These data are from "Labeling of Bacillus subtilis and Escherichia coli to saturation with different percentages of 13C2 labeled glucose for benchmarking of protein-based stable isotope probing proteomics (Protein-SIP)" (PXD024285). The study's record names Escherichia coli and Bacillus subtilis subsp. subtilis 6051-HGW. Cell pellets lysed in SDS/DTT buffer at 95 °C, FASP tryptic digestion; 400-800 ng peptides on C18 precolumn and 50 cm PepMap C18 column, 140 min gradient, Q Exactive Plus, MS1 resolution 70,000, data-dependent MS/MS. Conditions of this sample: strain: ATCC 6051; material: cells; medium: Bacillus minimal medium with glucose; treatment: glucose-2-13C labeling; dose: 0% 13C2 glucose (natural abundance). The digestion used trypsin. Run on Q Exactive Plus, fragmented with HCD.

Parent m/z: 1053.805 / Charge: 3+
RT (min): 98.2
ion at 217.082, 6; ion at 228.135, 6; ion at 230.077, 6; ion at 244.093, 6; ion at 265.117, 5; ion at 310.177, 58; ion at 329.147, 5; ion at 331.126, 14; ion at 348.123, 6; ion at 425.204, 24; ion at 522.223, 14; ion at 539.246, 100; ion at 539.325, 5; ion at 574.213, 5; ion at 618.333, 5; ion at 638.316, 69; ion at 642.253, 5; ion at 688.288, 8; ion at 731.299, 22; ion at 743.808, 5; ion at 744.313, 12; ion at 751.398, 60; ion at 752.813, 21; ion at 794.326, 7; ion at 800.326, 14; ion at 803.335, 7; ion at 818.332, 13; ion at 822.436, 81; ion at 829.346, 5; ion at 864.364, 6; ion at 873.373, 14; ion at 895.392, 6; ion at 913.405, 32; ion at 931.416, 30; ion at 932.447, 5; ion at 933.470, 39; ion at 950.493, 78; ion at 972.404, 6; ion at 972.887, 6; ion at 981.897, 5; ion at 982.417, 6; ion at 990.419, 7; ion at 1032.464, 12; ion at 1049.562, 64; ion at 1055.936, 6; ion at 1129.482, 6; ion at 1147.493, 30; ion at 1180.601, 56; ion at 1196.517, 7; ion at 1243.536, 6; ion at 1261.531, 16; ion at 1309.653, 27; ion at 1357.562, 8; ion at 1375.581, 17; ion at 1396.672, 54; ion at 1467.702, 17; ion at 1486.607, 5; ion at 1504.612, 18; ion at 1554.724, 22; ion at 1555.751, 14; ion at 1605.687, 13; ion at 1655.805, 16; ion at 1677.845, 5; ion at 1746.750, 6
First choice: EYTEHASITDGGNETSASEMVQALVNDYK
Assignment confidence: 0.99
Not ruled out: none close
Mods: none
Chemical formula: C132H203N35O53S
Matched intensity: 90%
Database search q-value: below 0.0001
Source protein: Metalloregulation DNA-binding stress protein (mrgA, P37960)
Taxon: Bacillus subtilis
Order not shown by the fragments: E1-A6, Y28-K29
Peaks accounted for:
ion at 217.082, 6 <int. TD>; ion at 228.135, 6 <int. VQ>; ion at 230.077, 6 <int. ND>; ion at 244.093, 6 <int. NE>; ion at 265.117, 5 <a2+>; ion at 310.177, 58 <y2+>; ion at 329.147, 5 <int. VND>; ion at 331.126, 14 <int. TDGG>; ion at 348.123, 6 <int. SEM>; ion at 425.204, 24 <y3+>; ion at 522.223, 14 <y4-NH3+>; ion at 539.246, 100 <y4+>; ion at 539.325, 5 <none>; ion at 574.213, 5 <none>; ion at 618.333, 5 <none>; ion at 638.316, 69 <y5+>; ion at 642.253, 5 <b5-H2O+>; ion at 688.288, 8 <b13++>; ion at 731.299, 22 <b6+>; ion at 743.808, 5 <b14-H2O++>; ion at 744.313, 12 <none>; ion at 751.398, 60 <y6+>; ion at 752.813, 21 <b14++>; ion at 794.326, 7 <b15-H2O++>; ion at 800.326, 14 <b7-H2O+>; ion at 803.335, 7 <b15++>; ion at 818.332, 13 <b7+>; ion at 822.436, 81 <y7+>; ion at 829.346, 5 <none>; ion at 864.364, 6 <none>; ion at 873.373, 14 <b17-H2O++>; ion at 895.392, 6 <none>; ion at 913.405, 32 <b8-H2O+>; ion at 931.416, 30 <b8+>; ion at 932.447, 5 <none>; ion at 933.470, 39 <y8-NH3+>; ion at 950.493, 78 <y8+>; ion at 972.404, 6 <none>; ion at 972.887, 6 <none>; ion at 981.897, 5 <b19-NH3++>; ion at 982.417, 6 <none>; ion at 990.419, 7 <b19++>; ion at 1032.464, 12 <b9+>; ion at 1049.562, 64 <y9+>; ion at 1055.936, 6 <b20++>; ion at 1129.482, 6 <b10-H2O+>; ion at 1147.493, 30 <b10+>; ion at 1180.601, 56 <y10+>; ion at 1196.517, 7 <none>; ion at 1243.536, 6 <b12-H2O+>; ion at 1261.531, 16 <b12+>; ion at 1309.653, 27 <y11+>; ion at 1357.562, 8 <b13-H2O+>; ion at 1375.581, 17 <b13+>; ion at 1396.672, 54 <y12+>; ion at 1467.702, 17 <y13+>; ion at 1486.607, 5 <b14-H2O+>; ion at 1504.612, 18 <b14+>; ion at 1554.724, 22 <none>; ion at 1555.751, 14 <none>; ion at 1605.687, 13 <b15+>; ion at 1655.805, 16 <y15+>; ion at 1677.845, 5 <none>; ion at 1746.750, 6 <none>